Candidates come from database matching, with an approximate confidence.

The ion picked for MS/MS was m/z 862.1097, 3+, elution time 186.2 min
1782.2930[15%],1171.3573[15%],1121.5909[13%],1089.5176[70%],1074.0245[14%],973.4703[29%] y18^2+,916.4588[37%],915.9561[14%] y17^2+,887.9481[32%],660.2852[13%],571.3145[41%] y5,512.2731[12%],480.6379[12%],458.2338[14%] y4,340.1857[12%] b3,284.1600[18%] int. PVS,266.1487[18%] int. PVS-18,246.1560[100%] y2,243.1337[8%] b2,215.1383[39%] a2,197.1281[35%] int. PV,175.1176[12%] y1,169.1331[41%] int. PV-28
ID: EIPVSIDGPC[Carbamidomethyl]GPLEALHLDLPDAR
Posterior probability: 0.90
Modifications: carbamidomethylation on C10
Molecular formula: C113H182N30O37S
Monoisotopic mass: 2583.3003 Da
Precursor error: +2.7 ppm
Cleavages seen: 8 of 23
Protein match: Thioesterase domain-containing protein (PA4440, Q9HVX5)
Position in protein: 5-28
Neutral mass: 2583.307 Da
Order not shown by the fragments: E1-I2, V4-I6, G8-D19, P21-D22

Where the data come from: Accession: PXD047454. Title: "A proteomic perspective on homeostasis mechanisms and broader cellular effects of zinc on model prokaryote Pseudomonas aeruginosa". The sample was taken from Pseudomonas aeruginosa PAO1. The sample: material: cells; medium: M9 minimal medium; time: 16 h (mid-log phase). Digestion of the proteins employed trypsin. MS used: Q Exactive.